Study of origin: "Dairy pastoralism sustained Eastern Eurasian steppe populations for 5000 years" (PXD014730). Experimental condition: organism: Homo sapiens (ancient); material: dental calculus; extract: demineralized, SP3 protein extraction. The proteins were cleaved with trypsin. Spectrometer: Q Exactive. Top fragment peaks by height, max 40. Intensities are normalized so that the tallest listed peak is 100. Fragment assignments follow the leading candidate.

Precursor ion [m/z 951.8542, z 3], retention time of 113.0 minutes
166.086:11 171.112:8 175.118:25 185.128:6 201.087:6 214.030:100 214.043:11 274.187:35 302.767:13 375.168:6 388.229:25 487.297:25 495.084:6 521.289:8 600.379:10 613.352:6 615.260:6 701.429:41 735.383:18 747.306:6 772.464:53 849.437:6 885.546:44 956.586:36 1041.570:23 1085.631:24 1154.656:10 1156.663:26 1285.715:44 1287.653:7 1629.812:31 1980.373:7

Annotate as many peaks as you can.
175.118 -> y1 +R, 388.229 -> y3 +VN, 487.297 -> y4 +V, 600.379 -> y5 +L, 701.429 -> y6 +T, 772.464 -> y7 +A, 885.546 -> y8 +L, 956.586 -> y9 +A, 1085.631 -> y10 +E, 1156.663 -> y11 +A, 1285.715 -> y12 +E, 375.168 -> b3 +VM[Oxidation]Q, 1041.570 -> b10, 521.289 -> b10²⁺, 1154.656 -> b11 +I, 613.352 -> b12²⁺ +A, 735.383 -> b14²⁺ +ED, 849.437 -> b16²⁺ +VE, 185.128 -> internal-LA, 201.087 -> internal-AE

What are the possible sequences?
VM[Oxidation]QSGKPLAIIAEDVEAEALATLVVNR
Estimated probability: 0.99
Other possibilities: none in contention

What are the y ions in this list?
y1, y3, y4, y5, y6, y7, y8, y9, y10, y11 and y12.

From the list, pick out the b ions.
b3, b10, b11, b12, b14 and b16.